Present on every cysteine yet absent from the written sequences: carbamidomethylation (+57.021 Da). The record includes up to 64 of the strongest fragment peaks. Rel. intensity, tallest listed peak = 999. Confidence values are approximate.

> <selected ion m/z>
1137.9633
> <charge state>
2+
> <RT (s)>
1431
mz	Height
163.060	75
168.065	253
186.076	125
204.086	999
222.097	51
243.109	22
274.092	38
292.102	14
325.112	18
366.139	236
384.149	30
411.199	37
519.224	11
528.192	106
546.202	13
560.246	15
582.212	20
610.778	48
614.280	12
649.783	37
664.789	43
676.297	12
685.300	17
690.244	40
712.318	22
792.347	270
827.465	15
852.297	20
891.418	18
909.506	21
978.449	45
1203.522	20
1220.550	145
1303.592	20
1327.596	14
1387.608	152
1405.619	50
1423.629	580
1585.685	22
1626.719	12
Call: NQSVPLSCCR plus an N-glycan near 1054 Da; its composition is open
Estimated probability: 0.90
Fragment ions: oxonium HexNAc-2H2O = 168.065 | oxonium HexNAc-H2O = 186.076 | oxonium HexNAc = 204.086 | b2 = 243.109 | oxonium HexHexNAc = 366.139 | b4-18 = 411.199 | oxonium Hex2HexNAc = 528.192 | y4 = 582.212 | Y0^2 = 610.778 | Y1^2 = 712.318 | y6 = 792.347 | y7 = 891.418 | y8 = 978.449 | Y0 = 1220.550 | Y1 = 1423.629 | Y2 = 1626.719

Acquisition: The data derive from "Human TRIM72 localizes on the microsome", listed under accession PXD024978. Species: Homo sapiens. The sample: strain: HEK293T; material: TRIM72-bound microvesicle fraction (size exclusion chromatography); genotype: overexpression of 2xStrep-tagged human TRIM72; time: 48 h after transfection; extract: streptactin affinity purification and size exclusion fraction, FASP digest. Cleavage enzyme: trypsin. The instrument in this experiment was Q Exactive; ions were fragmented by HCD.